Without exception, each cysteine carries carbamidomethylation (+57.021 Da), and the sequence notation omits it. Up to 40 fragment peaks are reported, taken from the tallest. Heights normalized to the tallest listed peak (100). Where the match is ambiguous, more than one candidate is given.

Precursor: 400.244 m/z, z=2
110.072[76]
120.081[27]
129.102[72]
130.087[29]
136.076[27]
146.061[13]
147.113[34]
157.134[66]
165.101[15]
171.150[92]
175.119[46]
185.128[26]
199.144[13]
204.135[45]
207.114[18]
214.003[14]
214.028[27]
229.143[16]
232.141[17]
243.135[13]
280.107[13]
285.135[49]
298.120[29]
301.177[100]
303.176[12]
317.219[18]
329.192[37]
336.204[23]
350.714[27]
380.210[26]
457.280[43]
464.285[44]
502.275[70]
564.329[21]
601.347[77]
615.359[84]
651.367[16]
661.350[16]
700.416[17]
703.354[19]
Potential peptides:
1. VVHFLGK - firm
Modified residues: none | Elemental formula: C39H62N10O8 | Explained intensity: 52% | Bond coverage: 6 of 6 | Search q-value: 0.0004 | Precursor neutral mass: 798.473 Da
What each peak is: 301.177 -> y5^2; 171.150 -> a2; 601.347 -> y5; 110.072 -> imm H; 129.102 -> y1-18; 285.135 -> int(HF); 204.135 -> y2; 464.285 -> y4; 147.113 -> y1; 130.087 -> y1-17; 120.081 -> imm F; 350.714 -> y6^2; 336.204 -> b3; 317.219 -> y3; 700.416 -> y6; 199.144 -> b2

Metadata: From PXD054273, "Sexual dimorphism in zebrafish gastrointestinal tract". Biological source: Danio rerio. Label-free proteomics of the zebrafish gastrointestinal tract to identify proteins underlying sexual dimorphism in digestion, absorption and drug metabolism. Experimental condition: material: gastrointestinal tract. Proteins were subjected to digestion with trypsin. Acquired on Q Exactive HF with HCD.